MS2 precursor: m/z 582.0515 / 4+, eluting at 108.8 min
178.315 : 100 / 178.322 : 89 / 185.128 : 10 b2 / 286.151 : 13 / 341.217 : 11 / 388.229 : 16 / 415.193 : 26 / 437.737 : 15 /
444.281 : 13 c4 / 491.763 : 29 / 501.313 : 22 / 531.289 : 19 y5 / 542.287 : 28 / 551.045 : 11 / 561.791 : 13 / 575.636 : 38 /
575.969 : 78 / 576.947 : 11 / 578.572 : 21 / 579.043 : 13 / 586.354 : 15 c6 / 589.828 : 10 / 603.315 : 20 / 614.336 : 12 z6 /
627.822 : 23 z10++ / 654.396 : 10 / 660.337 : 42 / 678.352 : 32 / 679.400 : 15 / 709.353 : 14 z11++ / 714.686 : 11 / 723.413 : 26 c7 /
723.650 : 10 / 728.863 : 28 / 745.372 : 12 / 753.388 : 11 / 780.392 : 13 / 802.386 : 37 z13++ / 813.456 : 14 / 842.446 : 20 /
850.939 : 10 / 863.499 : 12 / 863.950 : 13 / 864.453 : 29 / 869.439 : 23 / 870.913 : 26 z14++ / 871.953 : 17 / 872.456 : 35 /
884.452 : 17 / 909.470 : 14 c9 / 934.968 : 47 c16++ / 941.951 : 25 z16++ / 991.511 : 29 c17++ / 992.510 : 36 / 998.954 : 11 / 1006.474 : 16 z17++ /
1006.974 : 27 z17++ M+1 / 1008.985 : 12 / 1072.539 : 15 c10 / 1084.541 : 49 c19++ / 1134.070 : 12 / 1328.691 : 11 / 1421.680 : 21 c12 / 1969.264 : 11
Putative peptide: IAIEAAHADYWYKYVGLEGR
Certainty: 0.90
Mods: none; Formula: C109H157N27O30; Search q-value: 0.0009; Precursor neutral mass: 2324.177 Da; Order taken from the database: I1-A2, A8-D9, W11-Y12, K13-Y14, E18-G19

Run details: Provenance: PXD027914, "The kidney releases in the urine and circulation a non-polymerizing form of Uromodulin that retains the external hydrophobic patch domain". Sample details: organism: Homo sapiens; method: Orbitrap Fusion Lumos, trypsin digest, EThcD. Enzyme: trypsin. For these spectra the fragmentation method was EThcD.